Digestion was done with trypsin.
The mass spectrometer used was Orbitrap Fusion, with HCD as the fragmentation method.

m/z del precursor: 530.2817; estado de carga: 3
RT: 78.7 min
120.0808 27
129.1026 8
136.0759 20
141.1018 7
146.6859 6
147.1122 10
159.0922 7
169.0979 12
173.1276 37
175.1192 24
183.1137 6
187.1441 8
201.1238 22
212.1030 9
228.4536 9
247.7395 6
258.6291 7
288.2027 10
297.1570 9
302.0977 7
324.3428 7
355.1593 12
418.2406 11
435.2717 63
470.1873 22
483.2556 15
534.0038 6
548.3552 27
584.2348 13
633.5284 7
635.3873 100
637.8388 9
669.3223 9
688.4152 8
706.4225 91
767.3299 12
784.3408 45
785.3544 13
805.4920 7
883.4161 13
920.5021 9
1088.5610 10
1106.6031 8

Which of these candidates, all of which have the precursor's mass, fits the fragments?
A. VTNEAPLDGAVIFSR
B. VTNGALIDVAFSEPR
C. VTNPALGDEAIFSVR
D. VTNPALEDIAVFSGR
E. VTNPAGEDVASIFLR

VTNPAGEDVASIFLR, labeled E. The b and y ion matches total 3 for A, 3 for B, 5 for C, 5 for D and 13 for E.

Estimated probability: 99%
Interpreted peaks: 175.1192 -> y1 | 288.2027 -> y2 | 435.2717 -> y3 | 548.3552 -> y4 | 635.3873 -> y5 | 706.4225 -> y6 | 805.4920 -> y7 | 637.8388 -> y12^2 | 201.1238 -> b2 | 483.2556 -> b5 | 669.3223 -> b7 | 784.3408 -> b8 | 883.4161 -> b9 | 418.2406 -> y3-NH3 | 688.4152 -> y6-H2O | 1088.5610 -> y10-H2O | 183.1137 -> b2-H2O | 297.1570 -> b3-H2O | 767.3299 -> b8-NH3 | 173.1276 -> a2 | 141.1018 -> int. PA-CO | 169.0979 -> int. PA | 212.1030 -> int. NP | 302.0977 -> int. GED | 355.1593 -> int. PAGE | 470.1873 -> int. PAGED | 120.0808 -> imm F